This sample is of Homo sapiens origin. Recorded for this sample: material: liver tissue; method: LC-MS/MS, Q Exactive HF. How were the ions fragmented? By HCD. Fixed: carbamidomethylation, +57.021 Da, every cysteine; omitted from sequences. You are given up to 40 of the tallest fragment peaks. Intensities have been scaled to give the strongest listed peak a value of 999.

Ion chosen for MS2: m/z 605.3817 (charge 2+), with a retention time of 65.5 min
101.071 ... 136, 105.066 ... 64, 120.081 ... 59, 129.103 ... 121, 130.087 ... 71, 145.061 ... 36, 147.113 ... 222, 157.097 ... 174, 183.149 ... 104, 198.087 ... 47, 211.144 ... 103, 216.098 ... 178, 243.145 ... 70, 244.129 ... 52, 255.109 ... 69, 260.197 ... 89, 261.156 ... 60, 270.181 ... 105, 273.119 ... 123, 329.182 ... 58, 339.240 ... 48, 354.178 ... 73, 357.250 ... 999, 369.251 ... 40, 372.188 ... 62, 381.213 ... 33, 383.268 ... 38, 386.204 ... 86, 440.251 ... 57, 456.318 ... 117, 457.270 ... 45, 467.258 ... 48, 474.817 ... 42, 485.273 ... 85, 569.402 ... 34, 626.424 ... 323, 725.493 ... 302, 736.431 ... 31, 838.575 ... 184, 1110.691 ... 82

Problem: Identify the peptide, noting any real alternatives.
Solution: VGSQLVGLVPLK (almost certain)

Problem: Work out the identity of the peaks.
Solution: 101.071: Imm-Q, 129.103: a2, 130.087: y1-NH3, 145.061: int. GS, 147.113: y1, 157.097: b2, 183.149: int. PL-CO, 198.087: int. SQ-H2O, 211.144: int. PL, 216.098: int. SQ, 244.129: b3, 255.109: int. GSQ-H2O, 260.197: y2, 270.181: int. LVG, 273.119: int. GSQ, 329.182: int. SQL, 339.240: y3-H2O, 354.178: b4-H2O, 357.250: y3, 369.251: int. VGLV, 372.188: b4, 383.268: int. LVGL, 386.204: int. GSQL, 456.318: y4, 467.258: b5-H2O, 485.273: b5, 569.402: y5, 626.424: y6, 725.493: y7, 736.431: b8-H2O, 838.575: y8, 1110.691: y11

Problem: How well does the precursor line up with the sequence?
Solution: theoretical_mz=605.3819; error=-0.3 ppm.

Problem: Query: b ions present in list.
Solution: b2, b3, b4 and b5.

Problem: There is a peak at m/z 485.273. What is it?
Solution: mz=485.273; ion=b5; description=the first 5 residues (VGSQL), charge 1+